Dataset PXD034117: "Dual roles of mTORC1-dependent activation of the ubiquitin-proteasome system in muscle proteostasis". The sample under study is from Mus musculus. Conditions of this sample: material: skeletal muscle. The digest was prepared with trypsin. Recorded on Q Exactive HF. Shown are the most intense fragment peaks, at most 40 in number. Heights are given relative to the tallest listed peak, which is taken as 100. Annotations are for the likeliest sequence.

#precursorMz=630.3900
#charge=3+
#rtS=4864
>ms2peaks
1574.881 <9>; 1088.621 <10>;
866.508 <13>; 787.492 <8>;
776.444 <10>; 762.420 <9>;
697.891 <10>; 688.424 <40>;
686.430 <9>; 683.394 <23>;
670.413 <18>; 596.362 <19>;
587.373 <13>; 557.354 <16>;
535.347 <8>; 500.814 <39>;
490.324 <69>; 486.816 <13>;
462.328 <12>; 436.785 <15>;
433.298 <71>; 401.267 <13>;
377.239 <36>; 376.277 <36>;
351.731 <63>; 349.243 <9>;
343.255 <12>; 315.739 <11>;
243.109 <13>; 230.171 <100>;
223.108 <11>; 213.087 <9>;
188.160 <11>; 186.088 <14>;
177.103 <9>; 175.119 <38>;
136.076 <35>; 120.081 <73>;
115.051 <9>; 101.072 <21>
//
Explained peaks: 101.072 = immonium Q; 120.081 = immonium F; 175.119 = y1; 230.171 = tag ion; 351.731 = b2^2; 401.267 = b3^2; 436.785 = b4^2; 500.814 = b5^2; 557.354 = b6^2; 776.444 = y6; 1088.621 = y9
Call: [+229.1629]-K[+229.1629]DVAQIFNNILR (90%)
Mods: a TMT 6/10/11-plex tag on the N-terminus and a TMT 6/10/11-plex tag on K1
Precursor mass error: +9.6 ppm
Matched intensity: 42%
Backbone bonds with an ion: 6 of 11
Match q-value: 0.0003
From protein: Calcium-binding protein 39 (Cab39, Q06138)
Position in protein: 96-107
Neutral mass: 1888.148 Da
Order not fixed by the main ion series: K1-D2, F7-L11
Apparently also in the isolation window: [+229.1629]-FLPTVGGQLETAGQGFSYGK[+229.1629], charge 4, m/z 629.60; its peaks: 376.277 = y1; 433.298 = y2; 490.324 = b2; 587.373 = b3; 596.362 = y3; 683.394 = y4; 688.424 = b4; 787.492 = b5